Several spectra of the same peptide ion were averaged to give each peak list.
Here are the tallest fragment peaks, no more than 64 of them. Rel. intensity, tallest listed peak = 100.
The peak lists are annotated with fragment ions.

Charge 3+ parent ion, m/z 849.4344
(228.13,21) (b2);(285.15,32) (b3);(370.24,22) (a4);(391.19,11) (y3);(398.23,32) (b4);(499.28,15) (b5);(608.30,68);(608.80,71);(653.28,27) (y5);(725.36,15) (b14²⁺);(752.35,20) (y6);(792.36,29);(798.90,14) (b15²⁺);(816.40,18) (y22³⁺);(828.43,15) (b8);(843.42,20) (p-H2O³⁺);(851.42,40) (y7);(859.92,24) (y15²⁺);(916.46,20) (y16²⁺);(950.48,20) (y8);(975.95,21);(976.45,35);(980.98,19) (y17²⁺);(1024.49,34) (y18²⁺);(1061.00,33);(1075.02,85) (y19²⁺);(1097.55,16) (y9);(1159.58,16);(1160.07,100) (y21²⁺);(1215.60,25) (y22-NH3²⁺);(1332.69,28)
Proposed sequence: VQGITSEIGN[Deamidated]AHQLFVVVFDTDR
Confidence: 0.65
Competing matches: VQGITSEIGNAHQ[Deamidated]LFVVVFDTDR (0.30)
These differ only in where the modification sits.

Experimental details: The origin of the sample is Zea mays. Method used for fragmentation: CID.